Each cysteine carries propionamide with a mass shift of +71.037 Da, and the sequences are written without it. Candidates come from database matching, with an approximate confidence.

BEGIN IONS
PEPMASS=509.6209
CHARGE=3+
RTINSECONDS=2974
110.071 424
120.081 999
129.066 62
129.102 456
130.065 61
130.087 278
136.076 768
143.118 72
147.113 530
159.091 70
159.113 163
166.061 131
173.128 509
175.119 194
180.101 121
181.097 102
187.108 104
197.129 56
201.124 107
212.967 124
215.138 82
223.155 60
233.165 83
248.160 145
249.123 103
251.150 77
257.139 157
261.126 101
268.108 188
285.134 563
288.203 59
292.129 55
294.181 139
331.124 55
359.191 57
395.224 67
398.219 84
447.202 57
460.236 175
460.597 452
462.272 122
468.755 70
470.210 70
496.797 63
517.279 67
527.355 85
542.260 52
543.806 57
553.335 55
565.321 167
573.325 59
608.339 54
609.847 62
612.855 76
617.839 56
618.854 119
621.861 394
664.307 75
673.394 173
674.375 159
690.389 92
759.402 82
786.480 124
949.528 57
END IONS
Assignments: y1 +K (147.11); y2 +F (294.18); y3 +T (395.22); y10++ (565.32); y11++ +L (621.86); y12++ +H (690.39); y12+++ (460.60); b2 +FH (285.13); b3 +L (398.22); b8++ (468.76); b9++ +P (517.28); y1-H2O (129.10); y1-NH3 (130.09); y11-H2O++ (612.86); b8-NH3++ (460.24); b11-H2O++ (608.34); a2 (257.14); int(VT-CO) (173.13); int(PV) (197.13); int(VT) (201.12); int(HL-CO) (223.16); int(TF) (249.12); int(HL) (251.15); imm H (110.07); imm F (120.08)
Likeliest peptide: FHLGDRPIPVTFK
Posterior probability: 0.99
Molecular formula: C73H111N19O17; Theoretical neutral mass: 1525.8405 Da; Error: +0.2 ppm; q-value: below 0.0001; Protein's organism: Bos taurus; Observed mass: 1525.841 Da; Residues the ladder does not order: G4-I8

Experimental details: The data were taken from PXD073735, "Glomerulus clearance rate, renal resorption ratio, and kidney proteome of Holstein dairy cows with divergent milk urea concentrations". Sample organism: Bos taurus. Conditions of this sample: strain: German Holstein; material: kidney cortex and medulla; medium: total mixed ration, 15% crude protein. Cleaved with trypsin. Note that the instrument was Q Exactive HF.